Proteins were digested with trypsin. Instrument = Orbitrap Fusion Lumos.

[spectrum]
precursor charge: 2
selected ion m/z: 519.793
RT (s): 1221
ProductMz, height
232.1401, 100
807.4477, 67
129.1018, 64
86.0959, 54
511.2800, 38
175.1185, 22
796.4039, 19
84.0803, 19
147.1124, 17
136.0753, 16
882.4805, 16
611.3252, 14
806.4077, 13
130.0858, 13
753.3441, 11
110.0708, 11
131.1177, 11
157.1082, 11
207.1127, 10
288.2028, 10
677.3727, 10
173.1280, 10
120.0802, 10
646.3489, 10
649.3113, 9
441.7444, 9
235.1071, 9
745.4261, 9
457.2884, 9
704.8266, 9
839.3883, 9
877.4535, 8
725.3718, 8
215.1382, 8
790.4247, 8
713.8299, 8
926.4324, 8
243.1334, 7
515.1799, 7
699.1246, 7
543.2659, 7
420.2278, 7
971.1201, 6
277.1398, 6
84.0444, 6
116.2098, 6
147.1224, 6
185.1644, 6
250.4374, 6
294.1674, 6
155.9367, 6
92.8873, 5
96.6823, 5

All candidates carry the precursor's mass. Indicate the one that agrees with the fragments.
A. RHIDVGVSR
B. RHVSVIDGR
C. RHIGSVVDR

RHVSVIDGR, listed as B.

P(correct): 99%
Peaks accounted for: 175.1185 [y1], 232.1401 [y2], 646.3489 [y6], 745.4261 [y7], 882.4805 [y8], 441.7444 [y8^2+], 294.1674 [b2], 807.4477 [b7], 157.1082 [y1-H2O], 277.1398 [b2-NH3], 790.4247 [b7-NH3], 511.2800 [precursor-NH3^2+], 86.0959 [imm. L/I], 110.0708 [imm. H]